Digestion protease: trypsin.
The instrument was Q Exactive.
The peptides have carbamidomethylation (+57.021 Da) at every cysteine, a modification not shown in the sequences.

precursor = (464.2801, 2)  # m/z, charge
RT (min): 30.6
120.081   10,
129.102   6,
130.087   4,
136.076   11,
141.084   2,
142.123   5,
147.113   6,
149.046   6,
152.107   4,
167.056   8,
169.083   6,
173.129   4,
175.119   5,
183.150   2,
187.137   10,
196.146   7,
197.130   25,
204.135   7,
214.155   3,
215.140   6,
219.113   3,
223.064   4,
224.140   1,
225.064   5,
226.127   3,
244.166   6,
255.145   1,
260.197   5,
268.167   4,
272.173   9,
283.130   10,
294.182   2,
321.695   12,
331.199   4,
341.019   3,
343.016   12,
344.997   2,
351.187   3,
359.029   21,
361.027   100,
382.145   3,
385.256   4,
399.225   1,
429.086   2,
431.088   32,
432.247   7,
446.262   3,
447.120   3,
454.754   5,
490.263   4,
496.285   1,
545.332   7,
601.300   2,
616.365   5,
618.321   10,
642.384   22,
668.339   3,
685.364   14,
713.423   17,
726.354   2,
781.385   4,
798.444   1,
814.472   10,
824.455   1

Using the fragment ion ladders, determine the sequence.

For the precursor at m/z 464.2801 in charge state 2+, the neutral mass is 926.546 Da.

In the y series, reading runs from the C-terminus and begins at water plus a proton (19.018):
y1 147.113: +128.095 = K
y2 244.166: +97.053 = P
y3 331.199: +87.033 = S
y4 432.247: +101.048 = T
y5 545.332: +113.085 = L/I
y6 642.384: +97.052 = P
y7 713.423: +71.039 = A
y8 814.472: +101.049 = T
What remains between the final y ion and the whole peptide (MH+)? 113.08 = L/I

Match: LTAPLTSPK, calculated mass 926.544 Da. Telling L from I takes more than these masses.

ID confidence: near certain, 99%
Annotated peaks:
- b2-H2O, 197.13
- y6, 642.38
- y7, 713.42
- y6++, 321.70
- y8, 814.47
- y5, 545.33
- y4, 432.25
- y2, 244.17
- y1-H2O, 129.10
- b2, 215.14
- y1, 147.11
- y3, 331.20
- y1-NH3, 130.09
- b3-H2O, 268.17
- y8-NH3++, 399.23